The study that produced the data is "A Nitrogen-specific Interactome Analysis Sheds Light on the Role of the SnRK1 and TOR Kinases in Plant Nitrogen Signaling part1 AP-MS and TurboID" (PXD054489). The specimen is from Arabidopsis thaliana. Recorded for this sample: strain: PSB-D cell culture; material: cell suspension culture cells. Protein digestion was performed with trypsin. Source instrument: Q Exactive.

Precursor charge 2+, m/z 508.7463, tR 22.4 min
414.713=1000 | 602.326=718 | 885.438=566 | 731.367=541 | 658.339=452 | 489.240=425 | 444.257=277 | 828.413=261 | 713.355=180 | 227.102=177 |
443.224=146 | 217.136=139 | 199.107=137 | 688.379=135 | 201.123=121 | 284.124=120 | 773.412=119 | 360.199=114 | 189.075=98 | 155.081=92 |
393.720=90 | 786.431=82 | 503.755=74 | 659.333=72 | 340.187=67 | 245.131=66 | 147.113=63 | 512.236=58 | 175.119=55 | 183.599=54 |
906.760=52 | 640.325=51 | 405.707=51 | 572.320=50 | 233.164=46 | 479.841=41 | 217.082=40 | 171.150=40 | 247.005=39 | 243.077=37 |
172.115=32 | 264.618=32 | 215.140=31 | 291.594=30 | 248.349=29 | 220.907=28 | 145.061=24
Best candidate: MGPELENAR
Posterior probability: 99%
Modifications: none | Formula: C41H69N13O15S | Theoretical neutral mass: 1015.4757 Da | Mass error: +2.3 ppm | Explained intensity: 65% | Cleavages seen: 7 of 8 | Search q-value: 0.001 | Neutral mass: 1015.478 Da
Peak identities:
414.713: y7++
602.326: y5
885.438: y8
731.367: y6
489.240: y4
828.413: y7
713.355: y6-H2O
227.102: int(PE)
443.224: y8++
199.107: int(PE-CO)
284.124: int(GPE)
360.199: y3
155.081: int(GP)
340.187: int(PEL)
175.119: y1
405.707: y7-H2O++